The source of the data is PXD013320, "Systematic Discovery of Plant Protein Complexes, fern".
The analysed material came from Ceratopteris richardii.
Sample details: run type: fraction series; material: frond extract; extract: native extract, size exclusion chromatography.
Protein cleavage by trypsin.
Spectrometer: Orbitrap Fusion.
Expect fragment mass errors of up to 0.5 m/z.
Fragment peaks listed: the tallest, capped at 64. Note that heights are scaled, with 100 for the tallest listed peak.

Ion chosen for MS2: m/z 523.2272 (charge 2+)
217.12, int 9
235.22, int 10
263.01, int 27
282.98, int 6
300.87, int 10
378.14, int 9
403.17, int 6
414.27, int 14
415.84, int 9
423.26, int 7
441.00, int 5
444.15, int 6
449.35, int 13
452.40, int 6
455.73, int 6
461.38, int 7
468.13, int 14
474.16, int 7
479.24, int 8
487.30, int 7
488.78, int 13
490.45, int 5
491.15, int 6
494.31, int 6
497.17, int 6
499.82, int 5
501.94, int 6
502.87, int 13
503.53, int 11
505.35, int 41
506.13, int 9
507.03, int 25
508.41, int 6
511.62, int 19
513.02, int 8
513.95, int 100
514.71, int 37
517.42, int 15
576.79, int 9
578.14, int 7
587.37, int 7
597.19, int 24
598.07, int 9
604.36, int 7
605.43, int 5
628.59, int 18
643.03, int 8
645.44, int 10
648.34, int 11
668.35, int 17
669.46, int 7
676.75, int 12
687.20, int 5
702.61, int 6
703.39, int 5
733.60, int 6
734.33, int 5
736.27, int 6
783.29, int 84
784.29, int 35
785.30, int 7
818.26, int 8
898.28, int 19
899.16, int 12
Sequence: FDDAESAYK (confidence 99%)
Mods: none
Calculated monoisotopic mass: 1044.4400 Da
Mass error: -0.2 ppm
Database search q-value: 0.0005
Precursor neutral mass: 1044.440 Da
Labelled peaks: 263.01 b2+; 378.14 b3+; 468.13 y4+; 513.95 prec-H2O++; 578.14 b5+; 597.19 y5+; 598.07 y5+ 13C; 668.35 y6+; 669.46 y6+ 13C; 736.27 b7+; 783.29 y7+; 784.29 y7+ 13C; 898.28 y8+; 899.16 y8+ 13C